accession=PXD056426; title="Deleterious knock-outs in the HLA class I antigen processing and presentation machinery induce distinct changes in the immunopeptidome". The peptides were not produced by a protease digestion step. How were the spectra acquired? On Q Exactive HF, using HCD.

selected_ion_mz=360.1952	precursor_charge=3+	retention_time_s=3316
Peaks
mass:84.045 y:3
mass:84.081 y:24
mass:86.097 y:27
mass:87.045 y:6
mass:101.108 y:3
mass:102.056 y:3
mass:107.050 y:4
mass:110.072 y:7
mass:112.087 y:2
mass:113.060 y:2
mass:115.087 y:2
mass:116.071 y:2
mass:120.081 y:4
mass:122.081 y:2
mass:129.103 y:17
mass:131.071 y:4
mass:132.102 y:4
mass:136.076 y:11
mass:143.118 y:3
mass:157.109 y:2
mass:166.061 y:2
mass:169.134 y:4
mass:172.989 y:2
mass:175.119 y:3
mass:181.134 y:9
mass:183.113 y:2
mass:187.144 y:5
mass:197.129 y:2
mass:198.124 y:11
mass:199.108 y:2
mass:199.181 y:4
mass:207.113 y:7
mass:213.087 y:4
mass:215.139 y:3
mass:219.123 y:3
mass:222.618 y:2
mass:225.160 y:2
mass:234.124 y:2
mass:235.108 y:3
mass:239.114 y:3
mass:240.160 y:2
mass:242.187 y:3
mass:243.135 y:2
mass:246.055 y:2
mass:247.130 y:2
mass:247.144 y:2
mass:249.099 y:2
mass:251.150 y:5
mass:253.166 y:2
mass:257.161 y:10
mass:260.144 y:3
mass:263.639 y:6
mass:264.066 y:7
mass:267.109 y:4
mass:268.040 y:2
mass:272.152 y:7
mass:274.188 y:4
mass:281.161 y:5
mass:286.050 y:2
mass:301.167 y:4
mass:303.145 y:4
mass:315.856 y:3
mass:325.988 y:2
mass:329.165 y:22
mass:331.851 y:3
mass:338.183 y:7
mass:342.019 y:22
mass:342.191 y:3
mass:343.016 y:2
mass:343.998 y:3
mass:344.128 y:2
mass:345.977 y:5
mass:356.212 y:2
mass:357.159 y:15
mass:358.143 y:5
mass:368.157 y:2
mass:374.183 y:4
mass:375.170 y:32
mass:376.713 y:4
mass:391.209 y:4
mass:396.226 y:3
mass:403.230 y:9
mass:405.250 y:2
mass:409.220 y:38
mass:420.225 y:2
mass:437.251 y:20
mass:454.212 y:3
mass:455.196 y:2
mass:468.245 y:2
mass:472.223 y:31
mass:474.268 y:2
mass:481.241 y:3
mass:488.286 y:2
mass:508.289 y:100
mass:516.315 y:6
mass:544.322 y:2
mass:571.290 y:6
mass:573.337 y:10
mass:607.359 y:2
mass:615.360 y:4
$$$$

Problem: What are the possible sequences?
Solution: KMDPVAYRV
Posterior probability: 99%
Not ruled out: none found

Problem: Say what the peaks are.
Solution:
* 274.188 = y2+
* 437.251 = y3+
* 508.289 = y4+
* 607.359 = y5+
* 260.144 = b2+
* 375.170 = b3+
* 472.223 = b4+
* 571.290 = b5+
* 257.161 = y2-NH3+
* 420.225 = y3-NH3+
* 357.159 = b3-H2O+
* 358.143 = b3-NH3+
* 454.212 = b4-H2O+
* 455.196 = b4-NH3+
* 101.108 = a1+
* 344.128 = int. MDP
* 391.209 = int. AYR
* 84.081 = K-NH3 immonium
* 112.087 = R-NH3 immonium
* 136.076 = Y immonium
Probably mixed in: KLYTGLREV [z=3] - b2+ 242.187, y2+ 247.130, y3+ 403.230, b3+ 405.250, y4+ 516.315, y5+ 573.337